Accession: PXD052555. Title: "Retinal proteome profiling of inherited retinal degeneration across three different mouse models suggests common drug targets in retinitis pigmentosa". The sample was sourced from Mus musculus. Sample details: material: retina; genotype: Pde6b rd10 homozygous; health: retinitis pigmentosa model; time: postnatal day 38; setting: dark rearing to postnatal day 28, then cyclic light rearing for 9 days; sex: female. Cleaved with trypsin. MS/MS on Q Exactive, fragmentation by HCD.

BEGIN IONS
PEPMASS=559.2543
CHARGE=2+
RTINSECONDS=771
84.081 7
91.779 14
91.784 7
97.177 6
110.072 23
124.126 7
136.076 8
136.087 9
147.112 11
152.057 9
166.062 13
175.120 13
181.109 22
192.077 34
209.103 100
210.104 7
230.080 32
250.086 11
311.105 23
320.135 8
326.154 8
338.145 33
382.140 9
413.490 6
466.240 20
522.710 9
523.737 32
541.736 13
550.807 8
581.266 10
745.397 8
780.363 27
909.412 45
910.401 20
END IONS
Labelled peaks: 110.072 imm. H, 136.076 imm. Y, 175.120 y1, 181.109 a2, 209.103 b2, 210.104 b2 isotope, 320.135 b3-H2O, 338.145 b3, 466.240 y4, 523.737 y9^2, 581.266 y5, 780.363 y7, 909.412 y8
Proposed sequence: AHEAQDAGYR (prob. 99%)
Mods: none | Molecular formula: C46H68N16O17 | Calculated mass: 1116.4948 Da | Precursor mass error: -0.7 ppm | Explained intensity: 57% | Residues the ladder does not order: A4-Q5, A7-Y9